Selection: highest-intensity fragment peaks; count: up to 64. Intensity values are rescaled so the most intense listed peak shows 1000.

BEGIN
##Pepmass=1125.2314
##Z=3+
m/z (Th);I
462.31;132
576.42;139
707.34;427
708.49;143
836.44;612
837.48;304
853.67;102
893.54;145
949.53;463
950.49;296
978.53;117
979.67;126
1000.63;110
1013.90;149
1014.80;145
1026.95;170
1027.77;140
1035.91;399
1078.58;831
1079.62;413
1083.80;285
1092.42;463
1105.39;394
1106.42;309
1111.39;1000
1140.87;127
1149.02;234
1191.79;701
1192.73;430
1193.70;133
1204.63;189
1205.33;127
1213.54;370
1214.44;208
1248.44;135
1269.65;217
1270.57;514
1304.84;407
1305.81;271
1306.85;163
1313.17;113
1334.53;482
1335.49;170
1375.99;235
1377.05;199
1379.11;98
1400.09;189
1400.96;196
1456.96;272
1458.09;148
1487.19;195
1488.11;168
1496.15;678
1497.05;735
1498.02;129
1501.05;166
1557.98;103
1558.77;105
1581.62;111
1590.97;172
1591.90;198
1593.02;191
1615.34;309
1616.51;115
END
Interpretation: IVKPNGEK[Carbamyl]PDEFESGISQALLELEMNSDLK
Match probability: 0.20
Runners-up: IVK[Carbamyl]PNGEKPDEFESGISQALLELEMNSDLK (confidence 0.15); another sequence or form (confidence 0.65)
Same sequence; the site is what is uncertain.
Ion assignments (top candidate): 462.31 (y4) | 576.42 (y5) | 707.34 (y6) | 708.49 (y6+i) | 836.44 (y7) | 837.48 (y7+i) | 949.53 (y8) | 950.49 (y8+i) | 979.67 (y26^3) | 1035.91 (b19^2) | 1078.58 (y9) | 1079.62 (y9+i) | 1092.42 (b20^2) | 1149.02 (b21^2) | 1191.79 (y10) | 1192.73 (y10+i) | 1213.54 (b22^2) | 1269.65 (b23^2) | 1304.84 (y11) | 1305.81 (y11+i) | 1334.53 (b24^2) | 1375.99 (y12) | 1377.05 (y12+i) | 1400.09 (b25^2) | 1456.96 (b26^2) | 1557.98 (b28^2) | 1581.62 (y28^2) | 1590.97 (y14) | 1591.90 (y14+i)

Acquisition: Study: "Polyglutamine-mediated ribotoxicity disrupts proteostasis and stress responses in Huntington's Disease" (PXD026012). The study covers Homo sapiens and Mus musculus. Recorded for this sample: method: CID, ion trap MS/MS peak list (MaxQuant). Proteolytic enzyme: trypsin. Fragment tolerance: 0.5 m/z.